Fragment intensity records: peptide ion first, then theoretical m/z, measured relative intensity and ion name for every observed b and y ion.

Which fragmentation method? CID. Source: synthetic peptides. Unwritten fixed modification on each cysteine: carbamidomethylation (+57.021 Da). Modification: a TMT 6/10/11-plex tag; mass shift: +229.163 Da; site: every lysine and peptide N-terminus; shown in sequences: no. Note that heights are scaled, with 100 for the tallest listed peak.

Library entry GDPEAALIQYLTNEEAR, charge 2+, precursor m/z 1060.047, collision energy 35
375.199, 2 y3;
402.219, 82 b2;
499.271, 1 b3;
504.241, 2 y4;
618.284, 3 y5;
628.314, 14 b4;
699.351, 11 b5;
719.332, 7 y6;
770.388, 19 b6;
832.416, 10 y7;
859.441, 1 y15^2+;
883.472, 26 b7;
995.479, 16 y8;
996.556, 24 b8;
1123.538, 21 y9;
1124.615, 19 b9;
1236.622, 20 y10;
1287.678, 9 b10;
1349.706, 14 y11;
1400.762, 7 b11;
1420.743, 13 y12;
1491.780, 14 y13;
1501.810, 2 b12;
1615.853, 1 b13;
1620.823, 1 y14;
1717.875, 100 y15;
1744.896, 2 b14;
1832.902, 2 y16;
1873.938, 4 b15;
1944.975, 2 b16

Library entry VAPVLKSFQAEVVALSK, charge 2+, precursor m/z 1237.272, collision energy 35
376.276, 8 y1;
400.276, 11 b2;
463.308, 18 y2;
497.328, 3 b3;
576.392, 14 y3;
596.397, 14 b4;
647.429, 22 y4;
650.923, 1 b8^2+;
660.890, 3 y10^2+;
709.481, 9 b5;
714.953, 4 b9^2+;
746.497, 16 y5;
814.992, 21 b11^2+;
845.566, 15 y6;
864.527, 18 b12^2+;
883.035, 3 y12^2+;
914.061, 21 b13^2+;
939.577, 15 y13^2+;
949.579, 39 b14^2+;
974.608, 13 y7;
989.111, 2 y14^2+;
1006.121, 11 b15^2+;
1037.637, 100 y15^2+;
1045.646, 16 y8;
1049.637, 8 b16^2+;
1066.739, 31 b6;
1073.156, 97 y16^2+;
1153.771, 14 b7;
1173.704, 14 y9;
1300.839, 12 b8;
1320.772, 17 y10;
1407.804, 44 y11;
1428.898, 20 b9;
1499.935, 15 b10;
1628.978, 21 b11;
1728.046, 27 b12;
1765.062, 19 y12;
1827.114, 30 b13;
1878.146, 15 y13;
1898.151, 30 b14;
1977.215, 2 y14

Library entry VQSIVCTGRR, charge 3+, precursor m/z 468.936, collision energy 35
166.114, 2 y2^2+;
175.119, 38 y1;
245.148, 12 y4^2+;
325.164, 25 y5^2+;
329.239, 23 b1;
331.220, 2 y2;
374.698, 29 y6^2+;
388.242, 15 y3;
431.240, 12 y7^2+;
457.297, 44 b2;
474.756, 4 y8^2+;
489.289, 19 y4;
538.785, 27 y9^2+;
544.329, 81 b3;
615.845, 100 b9^2+;
649.320, 25 y5;
657.413, 81 b4;
748.388, 8 y6;
756.482, 25 b5;
916.512, 4 b6